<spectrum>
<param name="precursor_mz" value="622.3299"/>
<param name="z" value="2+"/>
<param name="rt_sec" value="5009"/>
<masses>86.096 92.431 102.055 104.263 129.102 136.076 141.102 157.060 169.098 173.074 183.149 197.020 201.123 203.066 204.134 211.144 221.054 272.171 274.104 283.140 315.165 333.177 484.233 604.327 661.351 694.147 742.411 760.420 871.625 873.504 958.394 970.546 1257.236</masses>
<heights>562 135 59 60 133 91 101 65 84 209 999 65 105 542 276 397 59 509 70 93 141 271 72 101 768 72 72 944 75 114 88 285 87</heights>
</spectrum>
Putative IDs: {"SDAPIVGTGIE[Carbamidomethyl]K": "about even", "SDAPIVGTGIEK[Carbamidomethyl]": "less likely"}
These differ only in where the modification sits.
Neutral mass: 1242.645 Da
Explained peaks for the first candidate: 86.096 immonium L/I, 129.102 y1-H2O, 141.102 internal AP-CO, 169.098 internal AP, 183.149 internal PI-CO, 203.066 b2, 211.144 internal PI, 274.104 b3, 315.165 y2-H2O, 333.177 y2, 604.327 y5, 661.351 y6, 742.411 y7-H2O, 760.420 y7, 873.504 y8

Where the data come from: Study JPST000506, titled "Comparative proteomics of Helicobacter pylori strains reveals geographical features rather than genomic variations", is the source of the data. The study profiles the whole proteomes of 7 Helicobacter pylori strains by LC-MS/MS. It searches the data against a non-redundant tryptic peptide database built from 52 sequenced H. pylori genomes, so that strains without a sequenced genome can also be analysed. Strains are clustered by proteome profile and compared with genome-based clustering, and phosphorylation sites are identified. Digestion: trypsin.